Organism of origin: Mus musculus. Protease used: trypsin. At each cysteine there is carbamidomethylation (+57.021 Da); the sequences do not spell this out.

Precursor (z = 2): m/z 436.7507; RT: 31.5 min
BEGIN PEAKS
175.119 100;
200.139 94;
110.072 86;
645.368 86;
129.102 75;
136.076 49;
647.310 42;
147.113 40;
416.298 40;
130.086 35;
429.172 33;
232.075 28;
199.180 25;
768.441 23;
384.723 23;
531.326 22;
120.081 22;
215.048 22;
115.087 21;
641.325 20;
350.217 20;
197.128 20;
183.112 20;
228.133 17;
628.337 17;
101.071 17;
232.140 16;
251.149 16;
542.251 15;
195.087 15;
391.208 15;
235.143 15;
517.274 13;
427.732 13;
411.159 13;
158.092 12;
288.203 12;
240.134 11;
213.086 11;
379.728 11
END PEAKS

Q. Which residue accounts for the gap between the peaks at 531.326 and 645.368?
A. The gap amounts to 114.042; the matching residue is asparagine (N) at residue mass 114.043.

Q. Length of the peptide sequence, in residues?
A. It has 7 residues.

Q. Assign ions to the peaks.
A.
* 129.10 = y1-H2O
* 130.09 = y1-NH3
* 147.11 = y1
* 200.14 = a2
* 228.13 = b2
* 379.73 = y6(2+)
* 416.30 = y3
* 531.33 = y4
* 628.34 = y5-NH3
* 645.37 = y5

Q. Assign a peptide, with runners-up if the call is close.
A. NLNDLRK
Est. probability: 99%
Competing matches: none